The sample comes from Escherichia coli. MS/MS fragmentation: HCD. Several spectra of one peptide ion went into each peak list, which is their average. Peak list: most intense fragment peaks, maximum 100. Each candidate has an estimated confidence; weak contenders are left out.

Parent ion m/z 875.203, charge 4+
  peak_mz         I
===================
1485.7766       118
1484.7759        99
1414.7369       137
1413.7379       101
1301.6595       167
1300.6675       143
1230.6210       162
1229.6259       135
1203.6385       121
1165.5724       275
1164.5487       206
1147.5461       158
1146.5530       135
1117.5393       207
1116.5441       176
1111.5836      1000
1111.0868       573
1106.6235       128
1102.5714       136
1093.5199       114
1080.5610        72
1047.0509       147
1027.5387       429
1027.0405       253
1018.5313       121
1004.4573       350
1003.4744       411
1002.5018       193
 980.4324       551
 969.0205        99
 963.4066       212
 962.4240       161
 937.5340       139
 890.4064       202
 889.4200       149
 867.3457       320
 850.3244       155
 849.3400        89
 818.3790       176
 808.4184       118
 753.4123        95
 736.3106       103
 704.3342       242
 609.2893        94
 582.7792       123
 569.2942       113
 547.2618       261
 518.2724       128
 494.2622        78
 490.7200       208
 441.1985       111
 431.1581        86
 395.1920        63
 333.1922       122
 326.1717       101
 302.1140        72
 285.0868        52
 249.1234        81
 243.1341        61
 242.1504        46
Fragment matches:
333.1922: y2
518.2724: y4
704.3342: y6
818.3790: y7
889.4200: y8
1116.5441: y10
1229.6259: y11
1300.6675: y12
1413.7379: y13
1484.7759: y14
1027.0405: y19++
1111.0868: y21++
249.1234: b2
736.3106: b7
867.3457: b8
980.4324: b9
1093.5199: b10
1164.5487: b11
1018.5313: y19-NH3++
1102.5714: y21-NH3++
849.3400: b8-H2O
850.3244: b8-NH3
962.4240: b9-H2O
963.4066: b9-NH3
1146.5530: b11-H2O
326.1717: internal PEV
395.1920: internal PAPE
441.1985: internal PEVD
494.2622: internal PAPEV
569.2942: internal PEVDK
609.2893: internal PAPEVD
1027.5387: y19++ 13C
1111.5836: y21++ 13C
1117.5393: y10 13C
1147.5461: b11-H2O 13C
1230.6210: y11 13C
1301.6595: y12 13C
1414.7369: y13 13C
1485.7766: y14 13C
Call: TFNC[Carbamidomethyl]GVGMIIALPAPEVDKALALLNANGENAWK (high, 99%)
Chemical formula: C156H249N41O46S2; Monoisotopic mass: 3496.7847 Da; Share of listed intensity explained: 70%; Bonds covered: 18 of 32; From protein: Phosphoribosylformylglycinamidine cyclo-ligase (purM, P08178); Position in protein: 297-329; Species: Escherichia coli; Order not shown by the fragments: T1-F2, N3-G7, P13-A14, P15-K19, L24-N25, G28-E29, N30-A31, W32-K33